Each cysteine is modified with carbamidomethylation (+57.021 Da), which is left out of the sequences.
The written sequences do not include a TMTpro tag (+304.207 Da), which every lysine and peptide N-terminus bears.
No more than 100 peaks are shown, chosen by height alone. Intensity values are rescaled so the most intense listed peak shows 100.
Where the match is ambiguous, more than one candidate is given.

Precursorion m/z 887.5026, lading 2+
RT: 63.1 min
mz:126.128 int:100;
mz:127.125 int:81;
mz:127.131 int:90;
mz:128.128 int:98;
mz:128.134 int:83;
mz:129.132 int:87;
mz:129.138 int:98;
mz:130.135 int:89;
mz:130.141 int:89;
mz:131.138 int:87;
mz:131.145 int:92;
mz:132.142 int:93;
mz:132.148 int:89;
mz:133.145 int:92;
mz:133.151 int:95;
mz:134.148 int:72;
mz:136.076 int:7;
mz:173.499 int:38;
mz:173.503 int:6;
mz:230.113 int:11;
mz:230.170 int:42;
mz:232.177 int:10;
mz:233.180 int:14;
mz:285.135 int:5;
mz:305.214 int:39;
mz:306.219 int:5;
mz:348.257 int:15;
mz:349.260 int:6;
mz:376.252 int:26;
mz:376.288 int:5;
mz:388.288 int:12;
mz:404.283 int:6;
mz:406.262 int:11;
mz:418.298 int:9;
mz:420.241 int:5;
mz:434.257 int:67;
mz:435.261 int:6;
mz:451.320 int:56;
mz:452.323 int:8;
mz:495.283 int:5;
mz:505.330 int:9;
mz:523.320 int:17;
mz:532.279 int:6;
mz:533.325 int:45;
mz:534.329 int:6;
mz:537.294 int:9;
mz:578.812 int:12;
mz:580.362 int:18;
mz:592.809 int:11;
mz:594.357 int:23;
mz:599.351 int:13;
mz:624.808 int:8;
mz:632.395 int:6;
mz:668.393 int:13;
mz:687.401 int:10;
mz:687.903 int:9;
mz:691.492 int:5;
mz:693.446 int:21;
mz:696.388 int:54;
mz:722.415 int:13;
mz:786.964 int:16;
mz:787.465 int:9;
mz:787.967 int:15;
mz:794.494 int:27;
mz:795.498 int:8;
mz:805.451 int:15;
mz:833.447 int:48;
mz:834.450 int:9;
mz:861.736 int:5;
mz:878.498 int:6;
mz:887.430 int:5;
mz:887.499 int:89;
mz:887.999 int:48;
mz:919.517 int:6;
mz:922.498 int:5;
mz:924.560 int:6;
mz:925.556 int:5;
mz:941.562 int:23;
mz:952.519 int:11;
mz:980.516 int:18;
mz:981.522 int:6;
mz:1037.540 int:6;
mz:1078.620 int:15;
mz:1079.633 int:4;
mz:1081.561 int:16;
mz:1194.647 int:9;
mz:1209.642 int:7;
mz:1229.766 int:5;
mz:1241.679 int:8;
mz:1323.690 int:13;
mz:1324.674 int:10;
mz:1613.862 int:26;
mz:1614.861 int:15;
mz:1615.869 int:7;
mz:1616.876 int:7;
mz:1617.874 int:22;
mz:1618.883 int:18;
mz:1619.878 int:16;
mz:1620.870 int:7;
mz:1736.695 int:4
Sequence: EVYHFTLEK 0.99
Modifications: only the fixed ones
Precursor mass error: -2.9 ppm
Share of listed intensity explained: 79%
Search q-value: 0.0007
Protein match: COP9 signalosome complex subunit 4 (Cops4, Q68FS2)
Protein positions: 83-91
Protein's organism: Rattus norvegicus
Observed mass: 1772.991 Da
Order not fixed by the main ion series: none
Ions assigned: [(126.128, "tag reporter"), (127.125, "tag reporter"), (127.131, "tag reporter"), (128.128, "tag reporter"), (128.134, "tag reporter"), (129.132, "tag reporter"), (129.138, "tag reporter"), (130.135, "tag reporter"), (130.141, "tag reporter"), (131.138, "tag reporter"), (131.145, "tag reporter"), (132.142, "tag reporter"), (132.148, "tag reporter"), (133.145, "tag reporter"), (133.151, "tag reporter"), (134.148, "tag reporter"), (136.076, "Imm-Y"), (285.135, "int. HF"), (305.214, "tag ion"), (306.219, "tag ion 13C"), (406.262, "a1"), (434.257, "b1"), (435.261, "b1 13C"), (451.320, "y1"), (452.323, "y1 13C"), (505.330, "a2"), (532.279, "b6-H2O++"), (533.325, "b2"), (534.329, "b2 13C"), (580.362, "y2"), (668.393, "a3"), (693.446, "y3"), (696.388, "b3"), (794.494, "y4"), (795.498, "y4 13C"), (805.451, "a4"), (833.447, "b4"), (834.450, "b4 13C"), (878.498, "p-H2O++"), (887.499, "p++"), (887.999, "p++ 13C"), (941.562, "y5"), (952.519, "a5"), (980.516, "b5"), (981.522, "b5 13C"), (1078.620, "y6"), (1079.633, "y6 13C"), (1081.561, "b6"), (1194.647, "b7"), (1241.679, "y7"), (1323.690, "b8")]

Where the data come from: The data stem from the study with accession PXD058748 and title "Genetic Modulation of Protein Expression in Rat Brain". In terms of species, the sample is from Rattus norvegicus. The sample: material: whole brain. The protease used was trypsin. How were the spectra acquired? On Orbitrap Fusion, using HCD.